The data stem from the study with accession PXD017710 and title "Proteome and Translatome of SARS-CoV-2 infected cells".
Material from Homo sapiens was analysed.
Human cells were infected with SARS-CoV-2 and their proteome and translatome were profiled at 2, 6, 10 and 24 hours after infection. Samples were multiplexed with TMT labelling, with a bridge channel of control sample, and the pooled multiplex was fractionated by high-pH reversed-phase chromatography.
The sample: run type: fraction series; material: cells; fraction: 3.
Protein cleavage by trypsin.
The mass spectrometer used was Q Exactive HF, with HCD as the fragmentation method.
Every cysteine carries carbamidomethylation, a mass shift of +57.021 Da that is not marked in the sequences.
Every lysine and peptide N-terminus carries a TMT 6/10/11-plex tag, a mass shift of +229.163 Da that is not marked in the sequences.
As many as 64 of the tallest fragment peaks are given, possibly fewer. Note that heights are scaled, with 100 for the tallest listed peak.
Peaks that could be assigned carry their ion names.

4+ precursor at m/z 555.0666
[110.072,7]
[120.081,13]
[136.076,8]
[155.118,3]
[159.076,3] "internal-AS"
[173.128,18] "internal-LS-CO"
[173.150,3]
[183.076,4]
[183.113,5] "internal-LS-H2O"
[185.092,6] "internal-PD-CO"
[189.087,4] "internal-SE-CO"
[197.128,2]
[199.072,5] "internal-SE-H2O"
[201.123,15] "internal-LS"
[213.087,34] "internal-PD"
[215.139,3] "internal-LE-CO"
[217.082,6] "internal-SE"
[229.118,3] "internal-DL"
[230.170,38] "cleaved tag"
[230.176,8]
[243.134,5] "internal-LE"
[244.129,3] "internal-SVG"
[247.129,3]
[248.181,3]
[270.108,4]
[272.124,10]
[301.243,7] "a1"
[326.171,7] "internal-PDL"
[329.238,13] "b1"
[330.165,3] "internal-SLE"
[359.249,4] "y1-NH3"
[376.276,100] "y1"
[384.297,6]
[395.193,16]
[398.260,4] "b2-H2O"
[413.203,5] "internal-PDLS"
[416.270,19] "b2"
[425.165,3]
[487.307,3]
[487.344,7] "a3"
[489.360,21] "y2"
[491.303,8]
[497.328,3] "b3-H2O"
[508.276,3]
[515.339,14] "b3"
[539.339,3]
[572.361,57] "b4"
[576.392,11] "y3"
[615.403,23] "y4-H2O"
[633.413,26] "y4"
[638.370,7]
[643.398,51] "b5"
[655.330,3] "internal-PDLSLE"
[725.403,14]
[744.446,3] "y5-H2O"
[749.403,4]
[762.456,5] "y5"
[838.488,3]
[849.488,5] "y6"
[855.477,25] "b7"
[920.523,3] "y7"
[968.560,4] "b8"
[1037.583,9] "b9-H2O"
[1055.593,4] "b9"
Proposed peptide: VSVGAPDLSLEASEGSIK - almost certain
Formula: C91[13C]8H167N21[15N]2O33; Share of listed intensity explained: 81%; Bond coverage: 15 of 17; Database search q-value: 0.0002